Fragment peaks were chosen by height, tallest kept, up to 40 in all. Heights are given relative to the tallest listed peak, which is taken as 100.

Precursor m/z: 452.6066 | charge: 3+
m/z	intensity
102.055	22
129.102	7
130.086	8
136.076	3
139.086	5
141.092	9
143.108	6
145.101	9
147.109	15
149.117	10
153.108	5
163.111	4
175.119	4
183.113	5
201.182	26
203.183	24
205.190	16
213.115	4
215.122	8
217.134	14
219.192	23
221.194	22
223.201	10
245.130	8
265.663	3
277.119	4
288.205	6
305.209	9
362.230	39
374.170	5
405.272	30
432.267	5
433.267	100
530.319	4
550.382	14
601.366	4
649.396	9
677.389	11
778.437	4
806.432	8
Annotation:
| m/z | ion |
|---|---|
| 550.382 | y_2 |
| 362.230 | b_1 |
| 433.267 | b_2 |
| 530.319 | b_3 |
| 677.389 | b_4 |
| 806.432 | b_5 |
| 405.272 | a_2 |
| 649.396 | a_4 |
| 778.437 | a_5 |
| 374.170 | internal-PFE |
| 102.055 | immonium E |
| 305.209 | cleaved tag |
Match: (+304.21)-GAPFEVK(+304.21) (near certain, 98%)
PTMs: an iTRAQ 8-plex tag on the N-terminus and an iTRAQ 8-plex tag on K7
Calculated monoisotopic mass: 1354.8070 Da
Precursor error: -6.7 ppm
Explained intensity: 49%
Bond coverage: 5 of 6
Precursor neutral mass: 1354.798 Da
Order taken from the database: V6-K7

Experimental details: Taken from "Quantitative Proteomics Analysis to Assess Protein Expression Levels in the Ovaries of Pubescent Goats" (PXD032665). The sample material stems from Capra hircus. Sample details: strain: Anhui white goat; material: ovary; itraq mix: prepubertal and pubertal ovaries. Digestion: trypsin. MS/MS acquired on Q Exactive HF.